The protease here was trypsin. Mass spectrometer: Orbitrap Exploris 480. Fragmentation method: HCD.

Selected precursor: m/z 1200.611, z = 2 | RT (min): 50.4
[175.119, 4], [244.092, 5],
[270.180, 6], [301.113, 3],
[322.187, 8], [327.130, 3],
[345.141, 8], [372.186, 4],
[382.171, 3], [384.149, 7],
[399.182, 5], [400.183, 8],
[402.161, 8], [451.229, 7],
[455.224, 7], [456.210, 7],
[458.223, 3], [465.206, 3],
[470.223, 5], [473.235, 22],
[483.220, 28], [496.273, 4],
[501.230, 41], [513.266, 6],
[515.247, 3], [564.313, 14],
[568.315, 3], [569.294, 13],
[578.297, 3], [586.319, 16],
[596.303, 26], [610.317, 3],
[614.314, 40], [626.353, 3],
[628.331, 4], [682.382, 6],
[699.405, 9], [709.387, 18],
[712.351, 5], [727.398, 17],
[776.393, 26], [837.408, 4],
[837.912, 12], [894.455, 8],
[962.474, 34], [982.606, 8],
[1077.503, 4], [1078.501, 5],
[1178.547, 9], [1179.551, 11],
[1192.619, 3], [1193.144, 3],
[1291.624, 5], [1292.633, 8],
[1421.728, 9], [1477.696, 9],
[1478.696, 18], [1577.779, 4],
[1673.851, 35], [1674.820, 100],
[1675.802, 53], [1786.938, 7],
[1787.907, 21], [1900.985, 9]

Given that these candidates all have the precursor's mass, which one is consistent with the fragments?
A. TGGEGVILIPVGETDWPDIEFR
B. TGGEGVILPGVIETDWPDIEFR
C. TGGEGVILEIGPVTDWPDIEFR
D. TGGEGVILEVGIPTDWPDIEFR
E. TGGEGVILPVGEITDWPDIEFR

E (TGGEGVILPVGEITDWPDIEFR). b and y ions matched to peaks: 14 for A, 14 for B, 14 for C, 14 for D and 16 for E.

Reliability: 99%
Fragment assignments:
y1+	175.119
internal-GGE	244.092
internal-GVI	270.180
internal-GGEG	301.113
y2+	322.187
b4-H2O+	327.130
b4+	345.141
b5-H2O+	384.149
b5+	402.161
y3+	451.229
a6+	473.235
b6-H2O+	483.220
internal-PVGEI	496.273
b6+	501.230
y4+	564.313
a7+	586.319
b7-H2O+	596.303
b7+	614.314
a8+	699.405
b8-H2O+	709.387
b8+	727.398
y6+	776.393
y14++	837.408
y7+	962.474
y8+	1077.503
y8+ isotope	1078.501
y9+	1178.547
y9+ isotope	1179.551
y10+	1291.624
y12+	1477.696